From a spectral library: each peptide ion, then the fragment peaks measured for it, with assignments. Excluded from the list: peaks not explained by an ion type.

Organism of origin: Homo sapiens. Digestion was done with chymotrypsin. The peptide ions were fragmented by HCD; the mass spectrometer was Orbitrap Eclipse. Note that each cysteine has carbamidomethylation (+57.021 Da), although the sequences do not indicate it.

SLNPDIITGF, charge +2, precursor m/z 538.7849
mz=166.086 int=999 "y1"
mz=223.108 int=800 "y2"
mz=173.129 int=628 "a2"
mz=326.171 int=488 "int. PDI"
mz=120.081 int=460 "immonium F"
mz=213.087 int=285 "int. PD"
mz=201.123 int=284 "b2"
mz=324.156 int=275 "y3"
mz=640.329 int=256 "b6"
mz=159.077 int=241 "int. TG"
mz=440.214 int=226 "int. LNPD"
mz=623.307 int=178 "b6-NH3"
mz=215.139 int=169 "int. IT"
mz=315.167 int=160 "b3"
mz=327.130 int=147 "int. NPD"
mz=212.103 int=128 "int. NP"
mz=439.254 int=126 "int. PDII"
mz=527.246 int=114 "b5"
mz=187.144 int=89 "int. IT-CO"
mz=395.192 int=87 "b4-NH3"
mz=437.239 int=74 "y4"
mz=510.224 int=69 "b5-NH3"
mz=612.334 int=67 "a6"
mz=622.321 int=64 "b6-H2O"
mz=131.082 int=58 "int. TG-CO"
mz=228.134 int=56 "int. LN"
mz=509.240 int=50 "b5-H2O"
mz=412.219 int=47 "b4"
mz=762.401 int=44 "y7"
How sure: 99%

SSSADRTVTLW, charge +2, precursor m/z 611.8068
mz=1018.512 int=999 "b10"
mz=205.097 int=996 "y1"
mz=990.518 int=851 "a10"
mz=905.428 int=795 "b9"
mz=887.418 int=552 "b9-H2O"
mz=159.092 int=364 "immonium W"
mz=318.182 int=302 "y2"
mz=804.382 int=287 "b8"
mz=1048.538 int=276 "y9"
mz=776.388 int=199 "a8"
mz=877.437 int=188 "a9"
mz=147.077 int=138 "a2"
mz=890.470 int=132 "y7"
mz=961.508 int=126 "y8"
mz=175.071 int=125 "b2"
mz=705.314 int=113 "b7"
mz=1000.495 int=81 "b10-H2O"
How sure: 99%